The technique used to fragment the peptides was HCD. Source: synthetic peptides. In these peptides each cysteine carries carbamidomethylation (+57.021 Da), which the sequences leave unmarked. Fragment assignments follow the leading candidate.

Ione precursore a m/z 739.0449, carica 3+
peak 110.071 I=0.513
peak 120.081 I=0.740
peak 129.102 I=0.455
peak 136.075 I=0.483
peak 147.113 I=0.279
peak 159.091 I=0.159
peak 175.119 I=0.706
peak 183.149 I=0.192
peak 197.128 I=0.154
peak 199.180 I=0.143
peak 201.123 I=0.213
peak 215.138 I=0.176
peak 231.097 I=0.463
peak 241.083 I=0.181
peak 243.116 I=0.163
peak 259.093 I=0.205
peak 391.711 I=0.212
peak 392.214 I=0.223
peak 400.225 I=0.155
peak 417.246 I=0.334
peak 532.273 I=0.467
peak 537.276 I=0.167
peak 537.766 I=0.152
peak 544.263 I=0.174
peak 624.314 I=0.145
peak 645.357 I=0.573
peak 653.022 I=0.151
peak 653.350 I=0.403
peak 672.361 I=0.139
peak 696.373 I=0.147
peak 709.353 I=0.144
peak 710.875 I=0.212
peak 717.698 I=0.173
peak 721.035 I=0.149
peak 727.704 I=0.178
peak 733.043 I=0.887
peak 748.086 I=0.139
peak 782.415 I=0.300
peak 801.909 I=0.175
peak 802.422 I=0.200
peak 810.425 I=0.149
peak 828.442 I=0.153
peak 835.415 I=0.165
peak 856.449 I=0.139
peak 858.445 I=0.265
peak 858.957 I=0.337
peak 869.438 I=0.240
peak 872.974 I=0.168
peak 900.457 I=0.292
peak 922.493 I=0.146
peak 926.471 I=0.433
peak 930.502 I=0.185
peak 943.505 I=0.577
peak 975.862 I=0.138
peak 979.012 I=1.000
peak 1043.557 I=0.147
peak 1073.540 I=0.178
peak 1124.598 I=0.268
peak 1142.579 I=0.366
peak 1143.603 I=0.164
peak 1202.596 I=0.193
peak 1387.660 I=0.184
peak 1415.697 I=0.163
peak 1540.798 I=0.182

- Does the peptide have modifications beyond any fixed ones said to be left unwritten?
  No, none to report.

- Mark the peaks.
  {"175.119": "y1 +R", "417.246": "y3 +LE", "532.273": "y4 +D", "645.357": "y5 +L", "782.415": "y6 +H", "391.711": "y6++", "869.438": "y7 +S", "926.471": "y8 +G", "1073.540": "y9 +F", "537.276": "y9++", "1202.596": "y10 +E", "801.909": "y13++ +RML", "858.445": "y14++ +I", "943.505": "y16++ +GI", "979.012": "y17++ +A", "1043.557": "y18++ +E", "259.093": "b2 +EE", "900.457": "b8", "1142.579": "b10 +LE", "400.225": "y3-NH3", "241.083": "b2-H2O", "1124.598": "b10-H2O", "1415.697": "b13-H2O", "231.097": "a2", "733.043": "precursor-H2O+++", "110.071": "imm H", "120.081": "imm F"}

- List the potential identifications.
  EEAGIIRMLEFGSHLDLER (confidence 99%)